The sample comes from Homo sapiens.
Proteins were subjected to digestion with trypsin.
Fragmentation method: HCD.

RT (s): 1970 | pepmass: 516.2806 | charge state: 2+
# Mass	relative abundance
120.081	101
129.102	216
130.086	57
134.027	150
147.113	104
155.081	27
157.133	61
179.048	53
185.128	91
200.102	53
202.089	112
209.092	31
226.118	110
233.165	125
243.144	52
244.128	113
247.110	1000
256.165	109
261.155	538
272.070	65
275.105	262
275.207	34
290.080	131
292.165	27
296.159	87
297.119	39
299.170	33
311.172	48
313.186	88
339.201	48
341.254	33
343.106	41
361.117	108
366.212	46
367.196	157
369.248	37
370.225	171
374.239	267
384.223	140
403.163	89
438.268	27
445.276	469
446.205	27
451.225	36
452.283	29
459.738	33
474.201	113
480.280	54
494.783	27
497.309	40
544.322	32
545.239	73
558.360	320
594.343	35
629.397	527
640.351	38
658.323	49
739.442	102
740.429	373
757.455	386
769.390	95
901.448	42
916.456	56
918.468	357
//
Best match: LC[Carbamidomethyl]Q[Deamidated]ALAINK 99%
Calculated monoisotopic mass: 1030.5481 Da; Precursor mass error: -1.4 ppm; Backbone bonds with an ion: 7 of 8
Fragment ions:
129.10	y1-H2O
130.09	y1-NH3
147.11	y1
243.14	y2-H2O
244.13	y2-NH3
256.17	int(ALA)
261.16	y2
299.17	int(AIN)
361.12	int(C[Carbamidomethyl]Q[Deamidated]A)
369.25	int(ALAI)
374.24	y3
403.16	b3
445.28	y4
446.21	a4
451.23	y8-NH3^2
459.74	y8^2
474.20	b4
558.36	y5
629.40	y6
658.32	b6
901.45	y8-NH3
918.47	y8